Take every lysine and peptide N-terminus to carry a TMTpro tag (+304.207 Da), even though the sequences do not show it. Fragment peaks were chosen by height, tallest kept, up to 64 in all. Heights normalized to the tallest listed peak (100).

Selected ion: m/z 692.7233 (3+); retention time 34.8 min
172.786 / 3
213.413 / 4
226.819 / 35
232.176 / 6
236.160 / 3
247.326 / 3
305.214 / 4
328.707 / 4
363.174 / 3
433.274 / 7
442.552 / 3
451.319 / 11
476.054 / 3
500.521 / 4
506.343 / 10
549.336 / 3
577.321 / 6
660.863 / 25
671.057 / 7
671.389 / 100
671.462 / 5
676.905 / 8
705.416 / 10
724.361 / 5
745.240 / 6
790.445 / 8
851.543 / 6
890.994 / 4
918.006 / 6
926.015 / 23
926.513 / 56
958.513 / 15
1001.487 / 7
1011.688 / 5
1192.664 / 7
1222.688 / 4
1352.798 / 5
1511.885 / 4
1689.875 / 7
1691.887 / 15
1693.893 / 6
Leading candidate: QGSM[+15.9949]PEDQKK (90%)
Modified residues: oxidation on M4
Molecular formula: C70[13C]21H153N17[15N]6O28S
Theoretical neutral mass: 2075.1503 Da
Error: -1.1 ppm
Bonds covered: 5 of 9
Order not shown by the fragments: G2-S3, P5-D7, Q8-K9
Interpreted peaks:
671.389 p-64^3+
451.319 y1
506.343 y3^2+
676.905 y6^2+
1001.487 b7-64
433.274 b1
577.321 b3
1011.688 y3
1352.798 y6
724.361 b4
305.214 cleaved tag
549.336 a3

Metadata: Peptides were produced with trypsin as the protease. Mass spectrometer used: Orbitrap Fusion Lumos.